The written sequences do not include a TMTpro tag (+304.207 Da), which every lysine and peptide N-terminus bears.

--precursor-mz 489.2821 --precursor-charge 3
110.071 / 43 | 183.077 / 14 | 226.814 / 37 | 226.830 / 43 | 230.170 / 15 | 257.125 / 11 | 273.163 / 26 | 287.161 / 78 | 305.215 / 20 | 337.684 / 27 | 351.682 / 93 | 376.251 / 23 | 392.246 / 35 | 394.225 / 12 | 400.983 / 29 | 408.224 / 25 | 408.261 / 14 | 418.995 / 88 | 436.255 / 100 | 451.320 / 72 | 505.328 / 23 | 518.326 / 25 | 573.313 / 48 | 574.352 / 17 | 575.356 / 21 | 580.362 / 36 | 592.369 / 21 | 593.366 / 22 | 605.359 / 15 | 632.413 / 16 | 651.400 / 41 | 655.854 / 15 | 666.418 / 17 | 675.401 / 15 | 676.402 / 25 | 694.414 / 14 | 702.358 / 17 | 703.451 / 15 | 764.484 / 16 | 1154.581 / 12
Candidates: {"MHELAEK": "99%"}
Mods: only the fixed ones
Chemical formula: C52[13C]14H110N12[15N]4O18S
Monoisotopic mass: 1464.8256 Da
Precursor mass error: -0.8 ppm
Explained intensity: 49%
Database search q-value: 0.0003
Measured neutral mass: 1464.824 Da
Residues whose order the peaks leave open: none
Identified fragments: 110.071 imm. H, 287.161 b2++, 305.215 tag ion, 351.682 b3++, 408.224 b4++, 408.261 a1, 436.255 b1, 451.320 y1, 573.313 b2, 580.362 y2, 651.400 y3, 702.358 b3, 764.484 y4

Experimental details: The peptides come from proteins digested with trypsin. Data were collected on Orbitrap Fusion Lumos.